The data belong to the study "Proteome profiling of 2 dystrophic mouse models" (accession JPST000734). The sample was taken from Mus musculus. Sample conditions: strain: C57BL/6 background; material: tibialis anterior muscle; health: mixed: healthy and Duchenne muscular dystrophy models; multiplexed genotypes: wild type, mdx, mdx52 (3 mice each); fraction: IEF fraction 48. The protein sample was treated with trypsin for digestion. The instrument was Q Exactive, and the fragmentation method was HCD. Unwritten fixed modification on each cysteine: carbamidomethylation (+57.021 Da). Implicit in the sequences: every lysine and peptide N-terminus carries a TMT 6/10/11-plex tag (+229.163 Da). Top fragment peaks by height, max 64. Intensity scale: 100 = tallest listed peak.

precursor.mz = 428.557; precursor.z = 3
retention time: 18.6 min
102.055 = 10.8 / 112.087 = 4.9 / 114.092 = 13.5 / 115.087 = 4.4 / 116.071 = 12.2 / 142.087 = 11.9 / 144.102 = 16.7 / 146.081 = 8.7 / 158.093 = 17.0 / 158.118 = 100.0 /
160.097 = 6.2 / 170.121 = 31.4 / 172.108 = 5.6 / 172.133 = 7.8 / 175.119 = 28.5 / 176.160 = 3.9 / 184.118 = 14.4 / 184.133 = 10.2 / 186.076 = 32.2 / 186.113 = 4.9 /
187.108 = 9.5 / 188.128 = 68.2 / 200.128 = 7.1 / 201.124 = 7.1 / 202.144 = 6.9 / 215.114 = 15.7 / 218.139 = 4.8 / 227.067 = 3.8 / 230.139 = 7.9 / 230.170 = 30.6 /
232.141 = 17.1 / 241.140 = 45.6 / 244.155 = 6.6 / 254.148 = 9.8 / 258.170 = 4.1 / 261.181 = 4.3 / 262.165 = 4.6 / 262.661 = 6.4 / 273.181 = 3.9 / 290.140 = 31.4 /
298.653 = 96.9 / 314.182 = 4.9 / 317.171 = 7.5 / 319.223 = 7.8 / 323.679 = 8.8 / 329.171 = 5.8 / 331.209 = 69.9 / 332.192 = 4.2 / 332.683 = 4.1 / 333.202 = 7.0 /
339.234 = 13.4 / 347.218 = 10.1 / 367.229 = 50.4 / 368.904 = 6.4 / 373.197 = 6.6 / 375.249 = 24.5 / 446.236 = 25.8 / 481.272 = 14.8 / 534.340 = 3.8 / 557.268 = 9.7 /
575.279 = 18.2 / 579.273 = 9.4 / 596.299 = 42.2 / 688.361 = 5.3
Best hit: HNDLEDVGR [99%]
PTMs: only the fixed ones | Theoretical neutral mass: 1282.6469 Da | Explained intensity: 53% | Protein: Alanine--tRNA ligase, mitochondrial (Aars2, Q14CH7) | Protein positions: 110-118 | Protein's organism: Mus musculus | Order not fixed by the main ion series: none
Interpreted peaks:
175.119,y1
232.141,y2
331.209,y3
446.236,y4
575.279,y5
688.361,y6
367.229,b1
184.118,b1 2+
481.272,b2
241.140,b2 2+
596.299,b3
298.653,b3 2+
158.093,y1-NH3
215.114,y2-NH3
314.182,y3-NH3
557.268,y5-H2O
579.273,b3-NH3
290.140,b3-NH3 2+
339.234,a1
102.055,imm(E)
112.087,imm(R-NH3)
230.170,intact tag